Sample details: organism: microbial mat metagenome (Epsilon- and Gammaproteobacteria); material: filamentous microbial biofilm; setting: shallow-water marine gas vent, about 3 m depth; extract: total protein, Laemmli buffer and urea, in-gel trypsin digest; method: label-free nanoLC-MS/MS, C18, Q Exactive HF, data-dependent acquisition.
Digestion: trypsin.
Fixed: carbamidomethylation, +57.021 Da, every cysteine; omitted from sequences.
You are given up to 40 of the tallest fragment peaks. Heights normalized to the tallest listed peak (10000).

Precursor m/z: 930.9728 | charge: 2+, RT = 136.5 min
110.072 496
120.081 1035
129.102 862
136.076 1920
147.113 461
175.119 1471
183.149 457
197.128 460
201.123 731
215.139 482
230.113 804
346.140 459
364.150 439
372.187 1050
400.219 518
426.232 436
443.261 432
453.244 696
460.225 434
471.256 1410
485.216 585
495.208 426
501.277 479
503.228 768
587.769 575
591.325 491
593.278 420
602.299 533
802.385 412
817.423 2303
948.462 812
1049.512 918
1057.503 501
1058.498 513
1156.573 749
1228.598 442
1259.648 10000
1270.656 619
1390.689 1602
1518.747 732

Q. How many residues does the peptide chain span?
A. Peptide length = 18 residues.

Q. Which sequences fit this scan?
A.
- AAVTGAMPLTMPESVMVR [near certain, 99%]

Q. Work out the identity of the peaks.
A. y11 at 1259.648 | y7 at 817.423 | y12 at 1390.689 | y1 at 175.119 | b6 at 471.256 | y9 at 1049.512 | y8 at 948.462 | int(TGA) at 230.113 | y14 at 1518.747 | int(VT) at 201.123 | b6-H2O at 453.244 | b7 at 602.299 | b5 at 400.219 | y5 at 591.325 | int(LT) at 215.139 | int(LT-H2O) at 197.128 | a6 at 443.261

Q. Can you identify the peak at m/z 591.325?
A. m/z 591.325, ion y5, the last 5 residues (SVMVR), charge 1+.

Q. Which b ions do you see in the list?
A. b5, b6 and b7.

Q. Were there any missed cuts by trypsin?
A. There are none.